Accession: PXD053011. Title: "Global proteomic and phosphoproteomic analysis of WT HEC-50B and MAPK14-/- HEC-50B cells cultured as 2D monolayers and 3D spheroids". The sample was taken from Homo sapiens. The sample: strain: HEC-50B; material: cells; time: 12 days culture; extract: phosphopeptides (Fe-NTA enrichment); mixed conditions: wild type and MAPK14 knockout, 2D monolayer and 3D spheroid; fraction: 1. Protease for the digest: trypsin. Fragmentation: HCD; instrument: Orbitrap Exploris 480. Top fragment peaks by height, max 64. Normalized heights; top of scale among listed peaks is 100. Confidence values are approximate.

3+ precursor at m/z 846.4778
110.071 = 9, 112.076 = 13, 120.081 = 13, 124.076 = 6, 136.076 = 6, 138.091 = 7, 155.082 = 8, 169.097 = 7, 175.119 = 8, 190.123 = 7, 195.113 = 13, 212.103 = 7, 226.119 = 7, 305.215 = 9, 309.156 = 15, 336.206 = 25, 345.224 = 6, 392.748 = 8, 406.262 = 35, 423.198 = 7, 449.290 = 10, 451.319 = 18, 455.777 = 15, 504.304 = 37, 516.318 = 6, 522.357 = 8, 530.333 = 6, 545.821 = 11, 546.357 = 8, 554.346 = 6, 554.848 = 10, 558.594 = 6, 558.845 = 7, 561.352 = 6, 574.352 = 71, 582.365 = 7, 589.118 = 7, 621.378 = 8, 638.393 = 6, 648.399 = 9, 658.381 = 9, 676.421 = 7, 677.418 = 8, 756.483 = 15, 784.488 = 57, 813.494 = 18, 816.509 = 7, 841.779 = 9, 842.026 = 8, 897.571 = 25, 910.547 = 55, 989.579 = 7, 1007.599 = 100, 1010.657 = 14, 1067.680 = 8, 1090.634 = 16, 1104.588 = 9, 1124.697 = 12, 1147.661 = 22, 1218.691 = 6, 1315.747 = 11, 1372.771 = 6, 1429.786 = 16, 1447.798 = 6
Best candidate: [+304.2071]-TPAPLLLGGPAGT[+79.9663]PPGGGALLGLR
Conf.: 99%
Close rivals: nothing close
Calculated monoisotopic mass: 2536.4103 Da
Mass error: +0.5 ppm
From protein: D site-binding protein (DBP, Q10586)
Peak labels: {"y11": 1007.599, "b3": 574.352, "b5": 784.488, "y10": 910.547, "y11^2": 504.304, "b1": 406.262, "b6": 897.571, "y13-H3PO4": 1147.661, "y9": 813.494, "y12-H3PO4": 1090.634, "y17-H3PO4": 1429.786, "y10^2": 455.777, "PPGG internal": 309.156, "b7": 1010.657, "PP internal": 195.113, "b9": 1124.697, "y12-H3PO4^2": 545.821, "y15-H3PO4": 1315.747, "y15-H3PO4^2": 658.381, "cleaved tag": 305.215, "b8": 1067.680, "y1": 175.119, "GP internal": 155.082, "a3": 546.357, "GPA internal": 226.119, "PA internal": 169.097, "GGP internal": 212.103, "y3": 345.224, "y16-H3PO4": 1372.771, "y14-H3PO4": 1218.691}